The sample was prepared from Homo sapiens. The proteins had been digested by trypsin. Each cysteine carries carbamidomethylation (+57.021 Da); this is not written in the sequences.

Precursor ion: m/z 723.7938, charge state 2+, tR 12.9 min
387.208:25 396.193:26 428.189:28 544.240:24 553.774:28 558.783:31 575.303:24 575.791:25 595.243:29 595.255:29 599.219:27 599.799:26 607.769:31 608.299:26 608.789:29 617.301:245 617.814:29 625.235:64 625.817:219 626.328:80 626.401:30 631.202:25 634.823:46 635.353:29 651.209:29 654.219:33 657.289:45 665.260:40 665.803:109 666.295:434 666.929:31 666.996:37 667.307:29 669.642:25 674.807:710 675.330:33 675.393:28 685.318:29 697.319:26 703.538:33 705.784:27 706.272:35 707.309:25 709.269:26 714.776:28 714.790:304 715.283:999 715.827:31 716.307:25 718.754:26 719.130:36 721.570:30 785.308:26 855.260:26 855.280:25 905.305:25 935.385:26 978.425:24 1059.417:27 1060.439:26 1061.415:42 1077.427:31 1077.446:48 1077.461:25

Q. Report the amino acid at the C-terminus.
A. R, arginine.

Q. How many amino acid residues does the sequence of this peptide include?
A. Residues: 11.

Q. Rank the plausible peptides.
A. QERQS[Phospho]LGES[Phospho]PR (99%)

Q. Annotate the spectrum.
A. b3-H2O at 396.19; y9 2+ at 595.24; y5 at 625.24; precursor-H3PO4 2+ at 674.81; b5 at 709.27; precursor-H2O 2+ at 714.79; precursor-NH3 2+ at 715.28; y7 at 905.31; y8-H3PO4 at 935.39; b9-H3PO4 at 1077.43